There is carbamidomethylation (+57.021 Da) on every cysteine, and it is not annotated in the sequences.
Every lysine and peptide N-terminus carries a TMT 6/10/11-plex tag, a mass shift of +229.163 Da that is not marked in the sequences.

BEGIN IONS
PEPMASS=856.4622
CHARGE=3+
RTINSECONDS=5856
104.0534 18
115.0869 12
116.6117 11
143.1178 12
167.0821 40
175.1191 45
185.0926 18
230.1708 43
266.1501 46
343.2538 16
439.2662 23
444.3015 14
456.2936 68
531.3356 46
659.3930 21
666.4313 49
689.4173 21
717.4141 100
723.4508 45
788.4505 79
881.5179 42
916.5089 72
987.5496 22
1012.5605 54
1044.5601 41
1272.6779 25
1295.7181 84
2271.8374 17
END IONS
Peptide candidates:
1) ITSWAQAGLDPSVMGTGPIPAIR (99%)
PTMs: only the fixed ones; Elemental formula: C112[13C]4H188N29[15N]O33S; Matched intensity: 89%; Protein: Acat2 protein (acat2, Q7ZU18); Residues: 278-300; Protein's organism: Danio rerio
Peak labels:
717.4141  b4
1295.7181  y13
788.4505  b5
916.5089  b6
456.2936  y4
1012.5605  y10
666.4313  y6
531.3356  b3
175.1191  y1
723.4508  y7
230.1708  whole tag
881.5179  y9
1044.5601  b8
167.0821  int PS-18
1272.6779  b10
439.2662  y4-17
987.5496  b7
689.4173  a4
104.0534  imm(M)
185.0926  int PS
343.2538  b1
444.3015  b2

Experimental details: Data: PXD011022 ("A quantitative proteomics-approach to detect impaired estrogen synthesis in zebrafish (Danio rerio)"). Material from Danio rerio was analysed. Zebrafish were exposed for 21 days to the aromatase inhibitor fadrozole at 0, 0.1, 1 and 10 µg/L in a fish short-term reproduction assay to link aromatase inhibition with reproductive effects. Liver and gonad proteomes of each sex were quantified by TMT-6plex, with the dose groups and replicates pooled into one multiplexed run per tissue. Experimental condition: material: liver; time: 21 days exposure. Proteins were cut into peptides with trypsin. The mass spectrometer was Q Exactive.